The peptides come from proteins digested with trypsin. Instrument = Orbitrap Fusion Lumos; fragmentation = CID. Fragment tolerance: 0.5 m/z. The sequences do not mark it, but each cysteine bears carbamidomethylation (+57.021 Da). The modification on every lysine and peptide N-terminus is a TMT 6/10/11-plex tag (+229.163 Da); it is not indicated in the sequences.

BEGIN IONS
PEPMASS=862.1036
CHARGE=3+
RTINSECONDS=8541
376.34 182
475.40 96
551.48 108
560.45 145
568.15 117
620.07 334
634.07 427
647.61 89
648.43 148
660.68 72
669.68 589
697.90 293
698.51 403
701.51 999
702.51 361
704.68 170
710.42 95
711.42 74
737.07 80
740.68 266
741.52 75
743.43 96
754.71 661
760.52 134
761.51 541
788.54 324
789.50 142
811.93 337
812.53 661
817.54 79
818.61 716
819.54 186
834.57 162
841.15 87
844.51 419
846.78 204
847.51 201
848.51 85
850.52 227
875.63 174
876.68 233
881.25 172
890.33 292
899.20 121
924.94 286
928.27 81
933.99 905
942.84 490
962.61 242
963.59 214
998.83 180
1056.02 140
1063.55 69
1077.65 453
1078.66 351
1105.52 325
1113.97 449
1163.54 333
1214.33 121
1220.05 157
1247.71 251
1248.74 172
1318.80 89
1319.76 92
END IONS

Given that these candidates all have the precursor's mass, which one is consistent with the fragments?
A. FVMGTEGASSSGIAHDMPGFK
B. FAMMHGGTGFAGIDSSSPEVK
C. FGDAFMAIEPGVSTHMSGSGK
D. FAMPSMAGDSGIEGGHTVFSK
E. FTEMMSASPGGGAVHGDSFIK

B, sequence FAMMHGGTGFAGIDSSSPEVK.

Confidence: 0.99
Ion assignments: y_4 701.51, b_13^2 754.71, b_11^2 or y_18^3 669.68, b_17^2 942.84, y_8 1077.65, b_10^2 634.07, y_4+i 702.51, y_8+i 1078.66, b_14^2 811.93, y_5 788.54, b_12^2 697.90, y_10 1247.71, y_7 962.61, b_5 847.51, y_1 376.34, y_6 875.63, y_10+i 1248.74, b_9^2 560.45, y_5+i 789.50, b_16^2 899.20, a_3 or b_9-H2O^2 551.48, y_2 475.40, b_4 710.42, y_11 1318.80, y_15^2 841.15, b_5+i 848.51, y_20^3 737.07